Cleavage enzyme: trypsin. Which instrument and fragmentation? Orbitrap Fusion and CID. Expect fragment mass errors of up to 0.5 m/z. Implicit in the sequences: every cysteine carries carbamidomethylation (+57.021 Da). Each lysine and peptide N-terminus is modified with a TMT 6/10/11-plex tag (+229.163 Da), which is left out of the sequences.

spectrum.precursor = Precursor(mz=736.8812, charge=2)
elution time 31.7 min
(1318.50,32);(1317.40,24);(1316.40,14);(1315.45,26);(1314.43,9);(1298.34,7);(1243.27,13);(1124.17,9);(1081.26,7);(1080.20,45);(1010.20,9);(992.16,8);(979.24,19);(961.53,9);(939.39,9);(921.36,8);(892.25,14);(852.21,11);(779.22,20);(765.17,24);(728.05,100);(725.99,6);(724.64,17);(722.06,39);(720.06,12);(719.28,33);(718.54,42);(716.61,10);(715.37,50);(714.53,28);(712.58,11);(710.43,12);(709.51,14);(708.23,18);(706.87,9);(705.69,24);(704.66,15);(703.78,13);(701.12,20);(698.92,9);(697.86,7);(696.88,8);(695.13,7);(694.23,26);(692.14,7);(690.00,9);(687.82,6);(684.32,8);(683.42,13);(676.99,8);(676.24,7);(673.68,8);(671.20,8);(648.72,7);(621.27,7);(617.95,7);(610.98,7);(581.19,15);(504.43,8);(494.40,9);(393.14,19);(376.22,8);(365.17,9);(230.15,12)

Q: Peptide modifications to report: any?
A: No modification to report.

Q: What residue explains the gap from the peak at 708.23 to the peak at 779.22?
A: The gap amounts to 70.99; the matching residue is alanine (A) at residue mass 71.04.

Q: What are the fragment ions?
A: y6 621.27, y7 708.23, y8 779.22, y9 892.25, y10 979.24, y11 1080.20, b1 393.14, b3 581.19, b4 694.23, b5 765.17, b6 852.21, b7 939.39, b8 1010.20, b11 1298.34, b4-H2O 676.24, b7-H2O 921.36, a1 365.17, precursor-H2O++ 728.05, b4 iso1 695.13, y11 iso1 1081.26

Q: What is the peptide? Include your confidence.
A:
1. YTSLASSANSSR, 0.99